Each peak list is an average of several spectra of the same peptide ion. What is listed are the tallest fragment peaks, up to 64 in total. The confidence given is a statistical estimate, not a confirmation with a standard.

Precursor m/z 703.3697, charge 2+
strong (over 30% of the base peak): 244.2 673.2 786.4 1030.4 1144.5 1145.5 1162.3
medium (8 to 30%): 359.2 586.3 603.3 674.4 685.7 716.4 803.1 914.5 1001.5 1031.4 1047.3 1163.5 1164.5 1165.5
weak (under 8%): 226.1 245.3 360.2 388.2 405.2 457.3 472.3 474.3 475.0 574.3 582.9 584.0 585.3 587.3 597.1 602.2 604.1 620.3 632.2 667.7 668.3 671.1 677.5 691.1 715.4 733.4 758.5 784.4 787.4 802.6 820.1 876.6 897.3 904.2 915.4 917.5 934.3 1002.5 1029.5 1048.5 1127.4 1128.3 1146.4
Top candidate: QLYSQLSNLDPK
P(correct): 99%
Matched intensity: 71% | Bond coverage: 9 of 11 | From protein: Outer membrane protein A (ompA, P0A910) | Species: Escherichia coli | Residues the ladder does not order: Q1-L2, P11-K12
Peaks accounted for: 244.2 y(2); 359.2 y(3); 472.3 y(4); 586.3 y(5); 673.2 y(6); 786.4 y(7); 914.5 y(8); 1001.5 y(9); 1164.5 y(10); 582.9 y(10)^2+; 405.2 b(3); 620.3 b(5); 733.4 b(6); 934.3 b(8); 226.1 y(2)-18; 388.2 b(3)-17; 474.3 b(4)-18; 602.2 b(5)-18; 603.3 b(5)-17; 715.4 b(6)-18; 716.4 b(6)-17; 917.5 b(8)-17; 1029.5 b(9)-18; 1030.4 b(9)-17; 1144.5 b(10)-18; 360.2 y(3) iso1; 587.3 y(5) iso1; 787.4 y(7) iso1; 915.4 y(8) iso1; 1002.5 y(9) iso1; 1031.4 b(9)-17 iso1; 1145.5 b(10)-18 iso1; 1165.5 y(10) iso1

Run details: Sample organism: Escherichia coli. Fragmentation type: CID. Fragments were measured at unit resolution, so match them within 0.5 m/z.